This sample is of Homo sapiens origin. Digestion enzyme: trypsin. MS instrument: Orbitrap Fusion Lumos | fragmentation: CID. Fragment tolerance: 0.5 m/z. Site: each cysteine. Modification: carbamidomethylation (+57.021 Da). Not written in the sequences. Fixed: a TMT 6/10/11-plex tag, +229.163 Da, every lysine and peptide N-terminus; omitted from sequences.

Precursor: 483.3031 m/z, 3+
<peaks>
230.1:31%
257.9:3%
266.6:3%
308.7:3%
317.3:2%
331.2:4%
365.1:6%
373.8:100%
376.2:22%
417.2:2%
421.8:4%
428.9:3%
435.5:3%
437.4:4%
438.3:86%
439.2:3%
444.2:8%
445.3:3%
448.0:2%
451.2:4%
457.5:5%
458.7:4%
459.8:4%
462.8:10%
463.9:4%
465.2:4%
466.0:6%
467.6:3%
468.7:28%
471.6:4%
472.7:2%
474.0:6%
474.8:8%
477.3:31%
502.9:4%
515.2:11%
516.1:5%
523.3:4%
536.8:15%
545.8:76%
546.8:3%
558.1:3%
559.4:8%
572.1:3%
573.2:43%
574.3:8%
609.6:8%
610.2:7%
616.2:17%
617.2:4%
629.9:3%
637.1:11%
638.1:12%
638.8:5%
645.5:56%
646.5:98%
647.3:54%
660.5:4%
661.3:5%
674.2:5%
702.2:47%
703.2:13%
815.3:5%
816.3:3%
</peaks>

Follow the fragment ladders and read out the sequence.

Precursor m/z 483.3031 at 3+ works out to 1446.887 Da neutral mass.

b ions read from the N-terminal end; the starting point is a proton (1.007):
b1 331.2: +330.2 = T with the terminal +229.16
b2 444.2: +113.0 = L/I
b3 573.2: +129.0 = E
b4 702.2: +129.0 = E
b5 815.3: +113.1 = L/I
From the final b ion to the full peptide (MH+, water subtracted): 614.6 = a gap of unknown composition

Putting the steps together: TLEEL<614.6>. This is not a full sequence. L is written for L/I.

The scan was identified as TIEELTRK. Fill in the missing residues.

The gap of 614.6 is TRK[+229.1629], calculated 614.407.
The peptide's calculated mass is 1446.881 Da.

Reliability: 99%
Explained peaks:
y1 +K: 376.2
y4++ +LTR: 373.8
y5++ +E: 438.3
y6++ +E: 502.9
y7++ +I: 559.4
b1 +T: 331.2
b2 +I: 444.2
b3 +E: 573.2
b4 +E: 702.2
b5 +L: 815.3
b7++ +TR: 536.8
y2-NH3: 515.2
y3-NH3: 616.2
p-H2O+++: 477.3
b2 13C: 445.3
y2-NH3 13C: 516.1
b3 13C: 574.3
y3-NH3 13C: 617.2
b4 13C: 703.2
b5 13C: 816.3